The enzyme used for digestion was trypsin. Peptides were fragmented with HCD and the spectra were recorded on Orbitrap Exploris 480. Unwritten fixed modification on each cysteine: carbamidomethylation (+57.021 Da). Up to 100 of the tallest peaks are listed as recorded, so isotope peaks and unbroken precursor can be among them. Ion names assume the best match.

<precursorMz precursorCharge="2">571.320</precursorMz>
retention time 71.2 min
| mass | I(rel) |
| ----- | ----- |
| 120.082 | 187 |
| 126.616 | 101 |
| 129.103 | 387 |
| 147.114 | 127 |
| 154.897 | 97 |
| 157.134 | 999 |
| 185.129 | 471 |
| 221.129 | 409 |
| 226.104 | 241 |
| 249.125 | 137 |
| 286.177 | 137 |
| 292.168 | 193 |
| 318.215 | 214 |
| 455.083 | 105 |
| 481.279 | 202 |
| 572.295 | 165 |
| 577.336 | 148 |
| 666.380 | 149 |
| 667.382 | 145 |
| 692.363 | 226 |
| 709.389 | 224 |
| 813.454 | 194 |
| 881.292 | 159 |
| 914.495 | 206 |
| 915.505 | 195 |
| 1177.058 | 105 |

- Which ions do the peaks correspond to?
  y1 at 147.114 | y2 at 318.215 | y3 at 481.279 | y5 at 709.389 | b2 at 185.129 | b3 at 286.177 | y1-H2O at 129.103 | y4-NH3 at 577.336 | y5-NH3 at 692.363 | a2 at 157.134 | int. TF-CO at 221.129 | int. TF at 249.125 | imm. F at 120.082

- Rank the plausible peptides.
  - ALTFDIYK(+43.01)K, probability 90%

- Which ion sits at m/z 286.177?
  The peak at m/z 286.177 is b3: the first 3 residues (ALT), charge 1+.

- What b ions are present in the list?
  b2 and b3.

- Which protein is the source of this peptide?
  Creatine kinase M-type (CKM, A0A6J0T6F6, Pogona vitticeps), residues 33 to 41.

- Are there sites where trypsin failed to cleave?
  Zero missed sites.